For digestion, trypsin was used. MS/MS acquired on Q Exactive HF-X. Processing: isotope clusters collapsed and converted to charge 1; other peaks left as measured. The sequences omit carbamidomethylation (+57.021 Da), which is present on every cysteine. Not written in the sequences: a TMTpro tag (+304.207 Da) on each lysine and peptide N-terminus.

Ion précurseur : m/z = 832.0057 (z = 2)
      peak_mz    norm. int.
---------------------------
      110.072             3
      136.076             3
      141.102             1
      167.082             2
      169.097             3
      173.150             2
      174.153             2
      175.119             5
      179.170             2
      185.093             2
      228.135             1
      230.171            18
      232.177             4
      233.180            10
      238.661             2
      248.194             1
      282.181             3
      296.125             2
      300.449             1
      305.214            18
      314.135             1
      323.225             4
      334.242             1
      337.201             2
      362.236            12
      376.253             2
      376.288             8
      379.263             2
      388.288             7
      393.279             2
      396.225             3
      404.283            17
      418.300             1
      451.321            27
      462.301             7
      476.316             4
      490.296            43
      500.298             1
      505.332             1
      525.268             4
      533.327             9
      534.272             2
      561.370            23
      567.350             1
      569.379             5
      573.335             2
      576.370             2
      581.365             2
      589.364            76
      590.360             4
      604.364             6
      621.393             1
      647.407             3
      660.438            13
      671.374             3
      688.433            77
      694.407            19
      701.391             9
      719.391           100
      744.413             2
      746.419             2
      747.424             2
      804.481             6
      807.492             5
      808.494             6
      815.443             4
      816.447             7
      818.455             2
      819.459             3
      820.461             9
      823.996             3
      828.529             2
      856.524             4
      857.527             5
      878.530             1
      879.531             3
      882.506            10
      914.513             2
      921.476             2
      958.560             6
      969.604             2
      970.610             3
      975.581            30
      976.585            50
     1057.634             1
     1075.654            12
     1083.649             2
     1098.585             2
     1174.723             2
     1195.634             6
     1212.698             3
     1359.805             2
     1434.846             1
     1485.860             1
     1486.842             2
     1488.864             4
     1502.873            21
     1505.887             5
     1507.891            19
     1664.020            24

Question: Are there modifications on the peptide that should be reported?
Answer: Nope.

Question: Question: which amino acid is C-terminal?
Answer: K, that is, lysine.

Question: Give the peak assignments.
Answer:
282.181  internal-PAL
305.214  tag ion
334.242  a1
362.236  b1
396.225  internal-PALN
451.321  y1
462.301  a2
490.296  b2
525.268  internal-PALNE
561.370  a3
589.364  b3
660.438  a4
688.433  b4
694.407  y3
807.492  y4
808.494  y4 isotope
828.529  a6
856.524  b6
878.530  y5
958.560  y6-NH3
969.604  b7
975.581  y6
1057.634  y7-NH3
1083.649  b8
1212.698  b9

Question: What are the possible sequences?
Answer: {"GQVVPALNEK": "secure"}

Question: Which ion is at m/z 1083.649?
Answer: The ion b8 gives the peak at m/z 1083.649; it corresponds to the first 8 residues (GQVVPALN), charge 1+.

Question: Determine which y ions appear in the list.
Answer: y1, y3, y4, y5 and y6.

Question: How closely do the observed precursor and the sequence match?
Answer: The m/z calculates to 832.0054, so the error is +0.4 ppm.

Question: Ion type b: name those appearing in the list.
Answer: b1, b2, b3, b4, b6, b7, b8 and b9.